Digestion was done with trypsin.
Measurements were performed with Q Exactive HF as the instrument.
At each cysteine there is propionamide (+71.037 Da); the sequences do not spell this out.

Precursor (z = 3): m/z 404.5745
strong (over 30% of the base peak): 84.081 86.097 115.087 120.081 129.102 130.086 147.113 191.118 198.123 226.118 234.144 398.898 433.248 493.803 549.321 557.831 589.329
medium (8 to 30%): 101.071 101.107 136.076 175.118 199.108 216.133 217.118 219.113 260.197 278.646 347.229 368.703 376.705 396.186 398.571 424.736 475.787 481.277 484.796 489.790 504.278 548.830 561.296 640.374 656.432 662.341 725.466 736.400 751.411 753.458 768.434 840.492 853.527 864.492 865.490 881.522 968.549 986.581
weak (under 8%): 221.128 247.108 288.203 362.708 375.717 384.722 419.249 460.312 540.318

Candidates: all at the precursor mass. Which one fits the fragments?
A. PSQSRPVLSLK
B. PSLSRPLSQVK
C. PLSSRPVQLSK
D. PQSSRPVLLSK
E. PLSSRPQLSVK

D.

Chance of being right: 99%
Fragment matches: {"84.08": "K-NH3 immonium", "86.10": "L/I immonium", "101.07": "Q immonium", "101.11": "K immonium", "129.10": "y1-H2O", "130.09": "y1-NH3", "147.11": "y1", "198.12": "a2", "216.13": "y2-H2O", "217.12": "y2-NH3", "226.12": "b2", "234.14": "y2", "278.65": "b5++", "347.23": "y3", "376.71": "b7++", "398.57": "precursor-H2O+++", "398.90": "precursor-NH3+++", "424.74": "b8-NH3++", "433.25": "b8++", "460.31": "y4", "481.28": "b9-NH3++", "484.80": "y9-H2O++", "489.79": "b9++", "493.80": "y9++", "548.83": "y10-H2O++", "549.32": "y10-NH3++", "557.83": "y10++", "656.43": "y6", "865.49": "b8"}